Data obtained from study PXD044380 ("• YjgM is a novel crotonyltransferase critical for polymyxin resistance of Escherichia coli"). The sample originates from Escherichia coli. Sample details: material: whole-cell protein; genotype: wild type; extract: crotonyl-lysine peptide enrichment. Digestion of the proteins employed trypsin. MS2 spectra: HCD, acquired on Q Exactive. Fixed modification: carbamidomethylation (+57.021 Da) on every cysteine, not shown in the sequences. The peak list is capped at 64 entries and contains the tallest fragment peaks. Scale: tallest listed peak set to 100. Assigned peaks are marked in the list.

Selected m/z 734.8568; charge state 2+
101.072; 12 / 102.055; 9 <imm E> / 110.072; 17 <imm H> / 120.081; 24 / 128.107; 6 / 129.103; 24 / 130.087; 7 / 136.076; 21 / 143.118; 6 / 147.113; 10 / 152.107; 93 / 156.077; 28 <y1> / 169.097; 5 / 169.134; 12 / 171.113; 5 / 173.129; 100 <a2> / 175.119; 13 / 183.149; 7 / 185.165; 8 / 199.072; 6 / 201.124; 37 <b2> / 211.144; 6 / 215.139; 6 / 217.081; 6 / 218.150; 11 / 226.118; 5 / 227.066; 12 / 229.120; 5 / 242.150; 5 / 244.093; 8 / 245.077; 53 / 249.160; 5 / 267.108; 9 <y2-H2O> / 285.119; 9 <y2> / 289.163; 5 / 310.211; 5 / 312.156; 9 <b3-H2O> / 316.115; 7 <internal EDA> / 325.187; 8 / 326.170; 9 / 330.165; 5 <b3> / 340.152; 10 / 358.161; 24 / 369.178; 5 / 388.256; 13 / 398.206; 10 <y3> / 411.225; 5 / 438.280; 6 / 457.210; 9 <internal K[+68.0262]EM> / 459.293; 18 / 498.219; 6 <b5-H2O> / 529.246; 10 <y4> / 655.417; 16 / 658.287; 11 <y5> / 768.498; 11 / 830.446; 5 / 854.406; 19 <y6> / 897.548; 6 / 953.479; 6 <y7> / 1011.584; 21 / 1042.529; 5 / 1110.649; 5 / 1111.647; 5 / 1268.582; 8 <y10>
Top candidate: TVEDAVK[+68.0262]EMLEH
Confidence: probable
Monoisotopic mass: 1467.6915 Da; Mass error: +5.1 ppm; Explained intensity: 35%; Backbone bonds with an ion: 9 of 11; From protein: Integration host factor subunit beta (ihfB, P0A6Y3); Residues: 21-32; Species: Escherichia coli; Cleavage: one end was not made by the enzyme; Order taken from the database: T1-V2, D4-A5